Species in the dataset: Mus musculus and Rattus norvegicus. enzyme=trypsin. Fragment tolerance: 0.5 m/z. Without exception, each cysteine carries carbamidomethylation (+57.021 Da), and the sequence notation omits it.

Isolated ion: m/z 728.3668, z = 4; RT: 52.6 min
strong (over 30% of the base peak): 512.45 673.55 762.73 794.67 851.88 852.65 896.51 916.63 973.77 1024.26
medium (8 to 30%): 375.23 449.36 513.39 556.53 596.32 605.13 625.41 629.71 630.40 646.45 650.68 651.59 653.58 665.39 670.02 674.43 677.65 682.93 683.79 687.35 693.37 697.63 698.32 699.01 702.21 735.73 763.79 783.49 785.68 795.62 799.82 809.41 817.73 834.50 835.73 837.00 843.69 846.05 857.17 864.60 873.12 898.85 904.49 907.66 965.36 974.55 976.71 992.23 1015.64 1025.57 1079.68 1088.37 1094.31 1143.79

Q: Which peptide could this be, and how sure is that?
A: AKFNFQQTNEDELSFSKGDVIHVTR
Certainty: confident

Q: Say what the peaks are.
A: 375.23 = y(3), 512.45 = y(4), 513.39 = y(4) M+1, 556.53 = y(10)++, 625.41 = y(5), 673.55 = y(12)++, 762.73 = b(20)+++ or y(20)-H2O+++, 783.49 = b(13)++, 794.67 = y(14)++, 851.88 = y(15)++, 864.60 = b(7), 896.51 = y(8), 916.63 = y(16)++, 973.77 = y(17)++, 1024.26 = y(18)++, 1088.37 = y(19)++, 1094.31 = b(19)++